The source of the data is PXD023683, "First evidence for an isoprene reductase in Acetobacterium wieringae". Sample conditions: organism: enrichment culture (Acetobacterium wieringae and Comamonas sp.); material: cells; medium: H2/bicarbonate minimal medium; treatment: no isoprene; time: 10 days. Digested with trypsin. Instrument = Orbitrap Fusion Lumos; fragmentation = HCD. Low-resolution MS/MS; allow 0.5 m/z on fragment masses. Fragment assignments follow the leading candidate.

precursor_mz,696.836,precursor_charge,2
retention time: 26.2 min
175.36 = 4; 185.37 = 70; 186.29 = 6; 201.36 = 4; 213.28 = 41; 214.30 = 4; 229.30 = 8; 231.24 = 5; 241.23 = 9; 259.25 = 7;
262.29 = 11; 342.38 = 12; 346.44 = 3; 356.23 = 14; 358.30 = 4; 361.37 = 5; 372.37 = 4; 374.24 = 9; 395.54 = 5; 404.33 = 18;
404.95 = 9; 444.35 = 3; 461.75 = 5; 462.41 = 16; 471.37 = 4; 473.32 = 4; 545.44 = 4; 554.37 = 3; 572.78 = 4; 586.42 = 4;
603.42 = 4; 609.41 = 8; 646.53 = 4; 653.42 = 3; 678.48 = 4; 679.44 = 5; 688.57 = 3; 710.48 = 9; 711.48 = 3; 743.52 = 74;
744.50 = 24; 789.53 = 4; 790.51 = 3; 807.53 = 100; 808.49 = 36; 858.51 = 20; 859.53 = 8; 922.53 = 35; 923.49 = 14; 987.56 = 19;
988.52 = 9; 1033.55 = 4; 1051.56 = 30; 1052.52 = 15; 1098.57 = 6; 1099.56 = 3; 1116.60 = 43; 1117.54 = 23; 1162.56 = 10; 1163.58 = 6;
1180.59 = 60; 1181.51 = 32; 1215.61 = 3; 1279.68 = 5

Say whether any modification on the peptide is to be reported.
Yes, modified as follows: oxidation on M8.

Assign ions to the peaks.
y1	175.36
a2	185.37
b2	213.28
y2	262.29
b3	342.38
y3	361.37
y7++	404.33
y4-H2O	444.35
y8++	461.75
y4	462.41
b4	471.37
b5	586.42
y5	609.41
y6	710.48
y6 isotope	711.48
y7-H2O	789.53
y7	807.53
y7 isotope	808.49
y8	922.53
y8 isotope	923.49
y9-H2O	1033.55
y9	1051.56
y9 isotope	1052.52
y10-H2O	1162.56
y10	1180.59
y10 isotope	1181.51
y11	1279.68

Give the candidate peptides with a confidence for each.
- LVEEDPTM(+15.99)TVSR | almost certain

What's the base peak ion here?
At m/z 807.53: y7, corresponding to the last 7 residues (PTMTVSR), charge 1+.